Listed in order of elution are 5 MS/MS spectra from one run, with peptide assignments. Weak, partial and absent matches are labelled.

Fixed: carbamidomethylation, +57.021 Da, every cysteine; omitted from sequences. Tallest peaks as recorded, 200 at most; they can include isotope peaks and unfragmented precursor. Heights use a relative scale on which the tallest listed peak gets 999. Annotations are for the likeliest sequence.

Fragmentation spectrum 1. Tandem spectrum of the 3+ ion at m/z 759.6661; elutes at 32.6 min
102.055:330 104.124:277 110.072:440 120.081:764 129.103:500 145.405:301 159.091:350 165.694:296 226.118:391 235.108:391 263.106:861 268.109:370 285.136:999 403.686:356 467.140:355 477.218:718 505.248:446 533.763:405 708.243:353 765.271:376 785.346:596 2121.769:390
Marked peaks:
m/z 263.106: y2
m/z 505.248: y4
m/z 285.136: b2
m/z 785.346: b6
m/z 477.218: b8²⁺
m/z 533.763: b9²⁺
m/z 102.055: imm E
m/z 110.072: imm H
m/z 120.081: imm F
Sequence: FHEFHSPALEDADFENKPM(+15.99)
Conf.: probable
Not ruled out: none found
Mods: oxidation on M19
Protein match: EH domain-containing protein 4 (EHD4, Q9H223)
Termini: one end was not made by the enzyme

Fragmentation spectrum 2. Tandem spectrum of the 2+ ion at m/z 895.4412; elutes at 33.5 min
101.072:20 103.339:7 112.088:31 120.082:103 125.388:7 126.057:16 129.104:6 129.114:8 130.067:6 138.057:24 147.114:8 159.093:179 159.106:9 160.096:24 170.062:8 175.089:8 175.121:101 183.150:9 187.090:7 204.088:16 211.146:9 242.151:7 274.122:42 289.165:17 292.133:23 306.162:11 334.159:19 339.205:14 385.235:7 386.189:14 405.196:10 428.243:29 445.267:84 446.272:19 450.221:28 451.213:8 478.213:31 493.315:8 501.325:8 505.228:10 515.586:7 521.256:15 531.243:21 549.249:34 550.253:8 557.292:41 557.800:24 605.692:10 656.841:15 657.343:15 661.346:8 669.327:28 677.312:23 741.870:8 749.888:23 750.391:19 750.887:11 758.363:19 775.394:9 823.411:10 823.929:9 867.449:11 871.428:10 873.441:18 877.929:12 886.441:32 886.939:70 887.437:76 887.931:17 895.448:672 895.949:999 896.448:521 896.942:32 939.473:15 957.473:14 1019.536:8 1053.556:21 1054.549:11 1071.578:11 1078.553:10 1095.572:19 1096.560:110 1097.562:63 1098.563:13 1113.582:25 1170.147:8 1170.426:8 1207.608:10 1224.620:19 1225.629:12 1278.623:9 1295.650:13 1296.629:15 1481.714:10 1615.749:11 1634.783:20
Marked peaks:
m/z 175.121: y1
m/z 445.267: y3
m/z 661.346: y5
m/z 775.394: y6
m/z 1113.582: y9
m/z 557.292: y9²⁺
m/z 656.841: y11²⁺
m/z 749.888: y12²⁺
m/z 823.411: y13²⁺
m/z 292.133: b3
m/z 478.213: b4
m/z 549.249: b5
m/z 677.312: b6
m/z 1615.749: b14
m/z 428.243: y3-NH3
m/z 758.363: y6-NH3
m/z 1095.572: y9-H2O
m/z 1096.560: y9-NH3
m/z 1224.620: y10-NH3
m/z 1295.650: y11-NH3
m/z 1481.714: y12-NH3
m/z 274.122: b3-H2O
m/z 531.243: b5-H2O
m/z 450.221: a4
m/z 521.256: a5
m/z 886.441: prec-H2O²⁺
m/z 886.939: prec-NH3²⁺
m/z 895.448: prec²⁺
m/z 183.150: int(PL-CO)
m/z 211.146: int(PL)
m/z 242.151: int(LQ)
m/z 306.162: int(FW-CO)
m/z 334.159: int(FW)
m/z 339.205: int(QPL)
m/z 386.189: int(WAQ)
m/z 405.196: int(FWA)
m/z 669.327: int(PLQNTD)
m/z 101.072: imm Q
m/z 112.088: imm R-NH3
m/z 120.082: imm F
m/z 129.114: imm R
m/z 159.093: imm W
m/z 160.096: imm W 13C
m/z 446.272: y3 13C
m/z 550.253: b5 13C
m/z 657.343: y11²⁺ 13C
m/z 750.391: y12²⁺ 13C
m/z 750.887: y12²⁺ 13C2
m/z 887.437: prec-NH3²⁺ 13C
m/z 895.949: prec²⁺ 13C
m/z 896.448: prec²⁺ 13C2
m/z 896.942: prec²⁺ 13C3
m/z 1097.562: y9-NH3 13C
m/z 1098.563: y9-NH3 13C2
m/z 1225.629: y10-NH3 13C
Sequence: GSFWAQPLQNTDNRR
Conf.: confident
Not ruled out: none found
Mods: none
Protein match: EH domain-containing protein 4 (EHD4, Q9H223)
Termini: one end was not made by the enzyme

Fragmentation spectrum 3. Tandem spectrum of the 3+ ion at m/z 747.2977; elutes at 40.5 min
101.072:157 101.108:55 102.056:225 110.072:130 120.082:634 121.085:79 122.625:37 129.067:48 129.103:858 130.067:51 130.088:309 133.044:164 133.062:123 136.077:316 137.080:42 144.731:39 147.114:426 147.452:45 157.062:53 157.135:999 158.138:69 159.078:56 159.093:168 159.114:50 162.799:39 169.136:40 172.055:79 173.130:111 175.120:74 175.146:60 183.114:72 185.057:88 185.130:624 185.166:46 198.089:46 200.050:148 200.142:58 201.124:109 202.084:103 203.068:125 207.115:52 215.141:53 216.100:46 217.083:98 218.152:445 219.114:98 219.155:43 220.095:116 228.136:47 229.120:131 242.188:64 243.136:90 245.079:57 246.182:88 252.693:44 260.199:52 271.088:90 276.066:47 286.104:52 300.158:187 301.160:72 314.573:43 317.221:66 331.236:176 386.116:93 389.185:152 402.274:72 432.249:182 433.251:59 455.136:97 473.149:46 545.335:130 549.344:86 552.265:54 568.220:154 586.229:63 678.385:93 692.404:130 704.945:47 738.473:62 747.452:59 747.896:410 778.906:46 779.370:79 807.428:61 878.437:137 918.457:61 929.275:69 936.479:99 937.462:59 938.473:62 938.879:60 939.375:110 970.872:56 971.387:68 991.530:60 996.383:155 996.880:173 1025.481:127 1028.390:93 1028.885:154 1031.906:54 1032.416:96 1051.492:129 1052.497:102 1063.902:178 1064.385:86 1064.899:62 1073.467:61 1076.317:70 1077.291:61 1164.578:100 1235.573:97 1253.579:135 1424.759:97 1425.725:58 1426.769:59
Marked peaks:
m/z 147.114: y1
m/z 218.152: y2
m/z 331.236: y3
m/z 402.274: y4
m/z 549.344: y5
m/z 678.385: y6
m/z 807.428: y7
m/z 936.479: y8
m/z 1051.492: y9
m/z 1164.578: y10
m/z 970.872: y16²⁺
m/z 1028.390: y17²⁺
m/z 1063.902: y18²⁺
m/z 185.130: b2
m/z 300.158: b3
m/z 929.275: b8
m/z 1076.317: b9
m/z 129.103: y1-H2O
m/z 130.088: y1-NH3
m/z 200.142: y2-H2O
m/z 201.124: y2-NH3
m/z 918.457: y8-H2O
m/z 938.879: y16-CH4SO²⁺
m/z 1031.906: y18-CH4SO²⁺
m/z 157.135: a2
m/z 101.108: imm K
m/z 102.056: imm E
m/z 120.082: imm F
m/z 133.044: imm C(cam)
m/z 121.085: imm F 13C
m/z 158.138: a2 13C
m/z 219.155: y2 13C
m/z 301.160: b3 13C
m/z 939.375: y16-CH4SO²⁺ 13C
m/z 1028.885: y17²⁺ 13C
m/z 1032.416: y18-CH4SO²⁺ 13C
m/z 1052.497: y9 13C
Sequence: LADCDCDGM(+15.99)LDEEEFALAK plus a sodium ion in place of a proton (+21.982 Da), site not determined
Conf.: probable
Not ruled out: none found
Protein match: EH domain-containing protein 4 (EHD4, Q9H223)

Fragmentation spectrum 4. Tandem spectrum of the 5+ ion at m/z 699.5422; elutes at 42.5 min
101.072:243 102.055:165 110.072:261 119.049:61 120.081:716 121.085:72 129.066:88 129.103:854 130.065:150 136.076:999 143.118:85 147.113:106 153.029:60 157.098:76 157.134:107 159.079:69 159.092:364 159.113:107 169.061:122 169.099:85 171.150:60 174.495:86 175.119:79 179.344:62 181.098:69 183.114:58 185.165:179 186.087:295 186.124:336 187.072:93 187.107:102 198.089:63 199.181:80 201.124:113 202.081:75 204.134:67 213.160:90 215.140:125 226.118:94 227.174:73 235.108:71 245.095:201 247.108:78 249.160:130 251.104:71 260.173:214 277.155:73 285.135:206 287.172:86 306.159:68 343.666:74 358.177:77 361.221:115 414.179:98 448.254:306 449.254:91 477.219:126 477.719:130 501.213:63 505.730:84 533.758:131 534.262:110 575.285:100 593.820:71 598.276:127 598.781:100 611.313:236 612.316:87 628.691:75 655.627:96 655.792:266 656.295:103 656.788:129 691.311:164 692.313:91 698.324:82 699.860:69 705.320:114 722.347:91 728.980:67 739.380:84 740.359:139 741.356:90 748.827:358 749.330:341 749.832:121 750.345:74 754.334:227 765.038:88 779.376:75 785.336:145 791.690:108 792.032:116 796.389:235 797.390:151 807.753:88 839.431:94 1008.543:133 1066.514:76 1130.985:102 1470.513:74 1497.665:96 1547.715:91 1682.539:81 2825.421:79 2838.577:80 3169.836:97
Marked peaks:
m/z 285.135: b2
m/z 414.179: b3
m/z 785.336: b6
m/z 477.219: b8²⁺
m/z 1066.514: b9
m/z 533.758: b9²⁺
m/z 598.276: b10²⁺
m/z 655.792: b11²⁺
m/z 691.311: b12²⁺
m/z 748.827: b13²⁺
m/z 102.055: y1-H2O
m/z 287.172: y3-H2O
m/z 501.213: int(EFHS)
m/z 101.072: imm Q
m/z 110.072: imm H
m/z 120.081: imm F
m/z 136.076: imm Y
m/z 121.085: imm F 13C
m/z 477.719: b8²⁺ 13C
m/z 534.262: b9²⁺ 13C
m/z 598.781: b10²⁺ 13C
m/z 656.295: b11²⁺ 13C
m/z 749.330: b13²⁺ 13C
m/z 749.832: b13²⁺ 13C2
Sequence: FHEFHSPALEDADFDNKPMVLLVGQYSTGKT
Conf.: probable
Not ruled out: none found
Mods: none
Termini: one end was not made by the enzyme

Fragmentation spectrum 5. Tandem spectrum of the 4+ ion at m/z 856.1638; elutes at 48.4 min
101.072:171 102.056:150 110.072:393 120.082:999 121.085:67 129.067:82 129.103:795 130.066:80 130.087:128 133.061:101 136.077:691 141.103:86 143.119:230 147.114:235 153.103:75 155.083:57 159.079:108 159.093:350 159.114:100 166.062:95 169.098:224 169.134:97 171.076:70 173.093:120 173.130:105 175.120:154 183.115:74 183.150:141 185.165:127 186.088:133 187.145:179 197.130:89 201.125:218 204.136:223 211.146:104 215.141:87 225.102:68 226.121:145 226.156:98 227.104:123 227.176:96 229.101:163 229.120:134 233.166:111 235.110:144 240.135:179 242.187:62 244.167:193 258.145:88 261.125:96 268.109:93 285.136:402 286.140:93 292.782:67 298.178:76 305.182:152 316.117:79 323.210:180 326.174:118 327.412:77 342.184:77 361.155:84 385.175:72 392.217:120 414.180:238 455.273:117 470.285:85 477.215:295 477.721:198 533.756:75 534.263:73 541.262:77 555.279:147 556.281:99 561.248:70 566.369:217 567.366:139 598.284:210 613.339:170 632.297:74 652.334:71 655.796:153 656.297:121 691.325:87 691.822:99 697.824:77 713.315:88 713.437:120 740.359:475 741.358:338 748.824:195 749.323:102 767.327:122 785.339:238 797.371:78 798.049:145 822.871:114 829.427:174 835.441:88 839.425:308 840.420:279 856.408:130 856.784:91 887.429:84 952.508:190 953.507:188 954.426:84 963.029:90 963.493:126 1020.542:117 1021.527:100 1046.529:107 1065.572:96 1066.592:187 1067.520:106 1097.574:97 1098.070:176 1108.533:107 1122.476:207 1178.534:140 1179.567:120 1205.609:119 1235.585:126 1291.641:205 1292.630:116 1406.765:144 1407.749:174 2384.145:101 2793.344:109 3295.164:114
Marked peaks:
m/z 147.114: y1
m/z 204.136: y2
m/z 305.182: y3
m/z 392.217: y4
m/z 555.279: y5
m/z 740.359: y7
m/z 839.425: y8
m/z 952.508: y9
m/z 1406.765: y13
m/z 963.493: y17²⁺
m/z 1046.529: y28³⁺
m/z 285.136: b2
m/z 414.180: b3
m/z 561.248: b4
m/z 785.339: b6
m/z 477.215: b8²⁺
m/z 533.756: b9²⁺
m/z 598.284: b10²⁺
m/z 655.796: b11²⁺
m/z 691.325: b12²⁺
m/z 748.824: b13²⁺
m/z 1122.476: b19²⁺
m/z 1235.585: b21²⁺
m/z 129.103: y1-H2O
m/z 130.087: y1-NH3
m/z 767.327: b6-H2O
m/z 316.117: int(EDA)
m/z 342.184: int(PMI)
m/z 455.273: int(PMIL)
m/z 101.072: imm Q
m/z 102.056: imm E
m/z 110.072: imm H
m/z 120.082: imm F
m/z 136.077: imm Y
m/z 121.085: imm F 13C
m/z 286.140: b2 13C
m/z 477.721: b8²⁺ 13C
m/z 556.281: y5 13C
m/z 656.297: b11²⁺ 13C
m/z 691.822: b12²⁺ 13C
m/z 741.358: y7 13C
m/z 749.323: b13²⁺ 13C
m/z 953.507: y9 13C
Sequence: FHEFHSPALEDADFEN(+0.98)KPMILLVGQYSTGK
Conf.: possible
Not ruled out: FHEFHSPALEDADFENKPMILLVGQYSTGK at M+1 (unlikely)

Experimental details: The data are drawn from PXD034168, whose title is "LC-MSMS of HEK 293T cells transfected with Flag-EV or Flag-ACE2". Organism(s): Homo sapiens. Affinity purification–mass spectrometry to identify proteins interacting with the SARS-CoV-2 entry receptor ACE2. HEK293T cells were transfected with Flag-tagged ACE2 or Flag empty vector, lysates were immunoprecipitated with anti-FLAG beads, and the whole gel lane was analysed in two replicates per condition. Conditions of this sample: strain: HEK293T; material: cell lysate; genotype: Flag empty vector; treatment: bait: none (Flag empty vector control); extract: anti-FLAG M2 immunoprecipitation, whole gel lane. Proteins were cut into peptides with trypsin. Acquired on Q Exactive HF with HCD.